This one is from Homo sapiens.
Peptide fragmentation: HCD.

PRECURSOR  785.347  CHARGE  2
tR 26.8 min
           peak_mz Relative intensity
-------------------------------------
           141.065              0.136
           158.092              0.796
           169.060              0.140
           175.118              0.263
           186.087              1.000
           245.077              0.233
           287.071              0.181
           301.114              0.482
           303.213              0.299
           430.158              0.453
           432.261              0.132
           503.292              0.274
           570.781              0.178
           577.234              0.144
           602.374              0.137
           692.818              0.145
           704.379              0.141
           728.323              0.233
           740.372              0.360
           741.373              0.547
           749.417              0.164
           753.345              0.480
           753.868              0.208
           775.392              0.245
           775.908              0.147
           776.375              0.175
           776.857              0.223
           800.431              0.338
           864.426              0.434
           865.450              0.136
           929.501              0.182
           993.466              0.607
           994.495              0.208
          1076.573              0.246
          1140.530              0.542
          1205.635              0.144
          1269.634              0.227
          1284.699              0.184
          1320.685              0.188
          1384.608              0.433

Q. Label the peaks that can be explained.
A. {"186.09": "b2+", "158.09": "a2+", "993.47": "y8+", "1140.53": "y9+", "301.11": "b3+", "753.35": "prec-CH4SO++", "430.16": "b4+", "864.43": "y7+", "1384.61": "y11+", "800.43": "y7-CH4SO+", "303.21": "y2+", "503.29": "y4+", "175.12": "y1+", "245.08": "DE internal", "728.32": "y12++", "570.78": "y9++", "692.82": "y11++", "577.23": "b5+", "169.06": "b2-NH3+", "602.37": "y5+", "432.26": "y3+"}

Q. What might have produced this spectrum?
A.
#1 NADEFEDM[Oxidation]VAEKR - 99%

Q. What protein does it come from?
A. Large ribosomal subunit protein uL16 (RPL10, P27635), residues 177 to 189.

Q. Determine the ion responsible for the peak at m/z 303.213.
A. Assignment for m/z 303.213: y2+, i.e. the last 2 residues (KR), charge 1+.

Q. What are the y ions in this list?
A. y1, y2, y3, y4, y5, y7, y8, y9, y11 and y12.